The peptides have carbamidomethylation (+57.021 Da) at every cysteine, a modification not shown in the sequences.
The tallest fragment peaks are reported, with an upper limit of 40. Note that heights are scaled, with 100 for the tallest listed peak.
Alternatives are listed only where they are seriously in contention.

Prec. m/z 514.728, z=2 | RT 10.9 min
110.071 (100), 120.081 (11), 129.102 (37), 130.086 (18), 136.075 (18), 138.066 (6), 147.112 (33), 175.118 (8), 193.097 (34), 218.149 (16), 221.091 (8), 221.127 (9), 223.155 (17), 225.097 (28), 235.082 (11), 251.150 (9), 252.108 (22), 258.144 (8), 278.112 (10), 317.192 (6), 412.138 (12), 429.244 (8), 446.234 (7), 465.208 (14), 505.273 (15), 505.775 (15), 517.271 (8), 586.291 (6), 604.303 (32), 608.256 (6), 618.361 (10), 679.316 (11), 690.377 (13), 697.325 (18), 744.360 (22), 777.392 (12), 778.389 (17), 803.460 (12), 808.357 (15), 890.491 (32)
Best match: GYGM[+15.9949]SAEAAR, 99%
PTMs: oxidation on M4
Theoretical neutral mass: 1027.4393 Da
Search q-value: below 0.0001
Observed mass: 1027.441 Da
Order not shown by the fragments: G1-Y2
Marked peaks: y1 (175.118); y3 (317.192); y4 (446.234); y5 (517.271); y6 (604.303); y8 (808.357); b2 (221.091); b3 (278.112); y6-H2O (586.291); y8-CH4SO (744.360); a2 (193.097); Y immonium (136.075)
Probable co-eluting peptide: NHCPVFQK [z=2] - y1 (147.112); b2 (252.108); b3 (412.138); b5 (608.256); y5 (618.361); y6 (778.389)

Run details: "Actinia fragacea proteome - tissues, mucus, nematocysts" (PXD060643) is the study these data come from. The sample material stems from Actinia fragacea. The sample: material: nematocysts; extract: SDT buffer protein extract, trypsin digest. The protease here was trypsin. What were the spectra measured on? Q Exactive HF.